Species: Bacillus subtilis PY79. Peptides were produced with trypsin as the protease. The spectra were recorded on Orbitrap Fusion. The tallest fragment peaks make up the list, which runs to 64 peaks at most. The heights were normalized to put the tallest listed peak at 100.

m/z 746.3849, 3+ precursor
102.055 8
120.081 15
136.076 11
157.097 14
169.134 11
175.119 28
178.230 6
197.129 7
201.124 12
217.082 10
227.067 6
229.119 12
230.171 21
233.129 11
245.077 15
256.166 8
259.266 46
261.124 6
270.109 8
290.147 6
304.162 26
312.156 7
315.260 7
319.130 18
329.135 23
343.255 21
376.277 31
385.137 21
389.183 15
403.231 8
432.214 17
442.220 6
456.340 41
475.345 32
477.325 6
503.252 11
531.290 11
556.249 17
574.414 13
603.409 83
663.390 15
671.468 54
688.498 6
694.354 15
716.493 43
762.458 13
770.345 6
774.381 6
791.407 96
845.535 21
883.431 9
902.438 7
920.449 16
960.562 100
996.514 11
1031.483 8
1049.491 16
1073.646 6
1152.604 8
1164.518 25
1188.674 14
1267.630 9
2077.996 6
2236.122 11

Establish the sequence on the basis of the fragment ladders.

With m/z 746.3849 and charge 3+, the precursor has a neutral mass of 2236.133 Da.

The y-ion series, read from the C-terminus, with a start of 19.018 (water plus a proton):
y1 175.119: +156.101 = R
y2 290.147: +115.028 = D
y3 403.231: +113.084 = L/I
y4 531.290: +128.059 = Q
y5 694.354: +163.064 = Y
y6 791.407: +97.053 = P
y7 920.449: +129.042 = E
y8 1049.491: +129.042 = E
y9 1164.518: +115.027 = D
From the final y ion to the whole peptide (MH+): 1072.62 = a stretch of undetermined residues

b series, read from the N-terminus, beginning at a proton (1.007):
b1 343.255: +342.248 = L/I with the terminal +229.16
b2 456.340: +113.085 = L/I
b3 603.409: +147.069 = F
b4 716.493: +113.084 = L/I
b5 845.535: +129.042 = E
b6 960.562: +115.027 = D
b7 1073.646: +113.084 = L/I
b8 1188.674: +115.028 = D

Peptide match [+229.1629]-LLFIEDIDEEPYQIDR; calc. mass 2236.147 Da. The mass differences alone cannot distinguish L from I.

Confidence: 0.90
Explained peaks: 175.119: y1 | 290.147: y2 | 403.231: y3 | 531.290: y4 | 694.354: y5 | 791.407: y6 | 920.449: y7 | 1049.491: y8 | 1164.518: y9 | 343.255: b1 | 456.340: b2 | 603.409: b3 | 716.493: b4 | 845.535: b5 | 960.562: b6 | 1073.646: b7 | 1188.674: b8 | 774.381: y6-17 | 902.438: y7-18 | 1031.483: y8-18 | 315.260: a1 | 688.498: a4 | 201.124: internal-DI-28 | 217.082: internal-ED-28 | 227.067: internal-ED-18 | 229.119: internal-DI | 233.129: internal-PY-28 | 245.077: internal-ED | 261.124: internal-PY | 389.183: internal-PYQ | 102.055: imm E | 120.081: imm F | 136.076: imm Y | 230.171: intact tag